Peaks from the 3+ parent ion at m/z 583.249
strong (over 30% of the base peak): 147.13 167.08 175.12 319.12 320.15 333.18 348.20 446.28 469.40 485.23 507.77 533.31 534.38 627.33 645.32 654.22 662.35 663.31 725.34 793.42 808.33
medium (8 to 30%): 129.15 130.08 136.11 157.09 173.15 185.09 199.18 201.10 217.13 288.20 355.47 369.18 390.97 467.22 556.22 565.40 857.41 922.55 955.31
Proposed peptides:
  RGS[Phospho]SDAATEMESLSAR, 0.55
  RGSS[Phospho]DAATEMESLSAR, 0.45
Protein: Protein unc-80 homolog (Unc80, Q8BLN6)
Annotation (best match):
- a1, 129.15
- y1-18, 157.09
- y3^2, 167.08
- y1, 175.12
- y3, 333.18
- y4, 446.28
- b5-98, 485.23
- y5, 533.31
- b6-98, 556.22
- b7-98, 627.33
- b6, 654.22
- y6, 662.35
- y6 iso1, 663.31
- b7, 725.34
- y7, 793.42
- b9-98, 857.41
- y8, 922.55
- b9, 955.31

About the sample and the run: The sample originates from Mus musculus. MS used: Orbitrap Fusion Lumos. The fragment scans are low resolution (about ±0.5 m/z).